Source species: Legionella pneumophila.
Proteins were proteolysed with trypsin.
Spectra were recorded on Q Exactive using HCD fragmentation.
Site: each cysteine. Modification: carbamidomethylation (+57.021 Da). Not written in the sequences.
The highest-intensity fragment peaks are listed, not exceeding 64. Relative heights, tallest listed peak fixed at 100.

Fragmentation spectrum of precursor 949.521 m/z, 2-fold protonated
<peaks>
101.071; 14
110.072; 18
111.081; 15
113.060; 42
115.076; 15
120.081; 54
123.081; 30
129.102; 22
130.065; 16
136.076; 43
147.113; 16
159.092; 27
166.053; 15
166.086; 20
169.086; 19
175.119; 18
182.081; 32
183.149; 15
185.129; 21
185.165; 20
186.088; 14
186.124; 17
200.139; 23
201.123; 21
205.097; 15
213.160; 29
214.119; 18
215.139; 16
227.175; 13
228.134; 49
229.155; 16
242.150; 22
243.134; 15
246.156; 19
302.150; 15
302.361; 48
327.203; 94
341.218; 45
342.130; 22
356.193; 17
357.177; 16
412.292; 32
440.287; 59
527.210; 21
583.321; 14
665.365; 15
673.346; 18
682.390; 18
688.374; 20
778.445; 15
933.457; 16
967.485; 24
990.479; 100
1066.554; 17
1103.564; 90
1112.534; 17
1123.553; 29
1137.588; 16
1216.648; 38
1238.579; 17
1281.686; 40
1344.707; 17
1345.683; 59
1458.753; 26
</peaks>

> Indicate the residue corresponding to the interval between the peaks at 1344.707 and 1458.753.
It works out to 114.046, which fits asparagine (N) (residue mass 114.043).

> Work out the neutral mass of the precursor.
It comes to 1897.027 Da, via (m/z − 1.00728) × 2.

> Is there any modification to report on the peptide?
Nope.

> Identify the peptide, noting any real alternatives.
IVNLNQIIGNMSNQIAR
Confidence: 99%
Other candidates: none

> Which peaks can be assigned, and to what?
101.071: imm. Q
175.119: y1
185.165: a2
213.160: b2
246.156: y2
327.203: b3
356.193: internal LNQ
412.292: a4
440.287: b4
665.365: b6-NH3
682.390: b6
688.374: y6
778.445: b7-NH3
933.457: y8
990.479: y9
1103.564: y10
1216.648: y11
1344.707: y12
1458.753: y13